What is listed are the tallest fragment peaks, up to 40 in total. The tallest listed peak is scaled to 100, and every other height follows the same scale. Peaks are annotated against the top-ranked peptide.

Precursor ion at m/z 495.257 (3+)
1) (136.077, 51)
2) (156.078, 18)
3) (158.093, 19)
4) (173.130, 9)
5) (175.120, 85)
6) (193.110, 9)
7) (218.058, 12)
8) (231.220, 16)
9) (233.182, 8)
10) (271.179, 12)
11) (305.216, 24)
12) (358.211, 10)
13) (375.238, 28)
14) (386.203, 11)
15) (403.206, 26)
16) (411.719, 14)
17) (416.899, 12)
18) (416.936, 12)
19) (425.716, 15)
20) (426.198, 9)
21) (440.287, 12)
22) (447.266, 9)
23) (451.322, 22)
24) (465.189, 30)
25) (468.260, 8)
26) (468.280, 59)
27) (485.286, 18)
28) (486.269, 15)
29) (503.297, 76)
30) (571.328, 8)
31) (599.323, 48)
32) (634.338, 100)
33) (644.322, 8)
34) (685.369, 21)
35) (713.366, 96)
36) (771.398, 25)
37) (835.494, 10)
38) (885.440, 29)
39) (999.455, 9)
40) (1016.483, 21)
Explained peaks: y1 +R = 175.120, y3 +SL = 375.238, y4 +Q = 503.297, y5 +M = 634.338, y6 +H = 771.398, y6++ = 386.203, y7 +N = 885.440, y8 +M = 1016.483, b1 +[+304.2071]-Y = 468.280, b2 +M = 599.323, b3 +N = 713.366, b4++ +H = 425.716, y1-NH3 = 158.093, y2-NH3 = 271.179, y3-NH3 = 358.211, y4-H2O = 485.286, y4-NH3 = 486.269, y8-NH3 = 999.455, a1 = 440.287, a2 = 571.328, a3 = 685.369, Y immonium = 136.077, cleaved tag = 305.216
Sequences that fit:
1) [+304.2071]-YMNHMQSLR [99%]
Molecular formula: C57[13C]7H103N17[15N]2O17S2 | Calculated mass: 1482.7396 Da | Intensity explained: 77% | Bond coverage: 7 of 8 | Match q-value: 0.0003 | From protein: E3 ubiquitin-protein ligase ARIH1 (Arih1, Q9Z1K5) | Precursor neutral mass: 1482.749 Da

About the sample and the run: Sample organism: Mus musculus. Sample details: run type: fraction series; material: hippocampus; fraction: 1. The protease used was trypsin. Fragmentation by HCD; spectra measured on Orbitrap Exploris 480.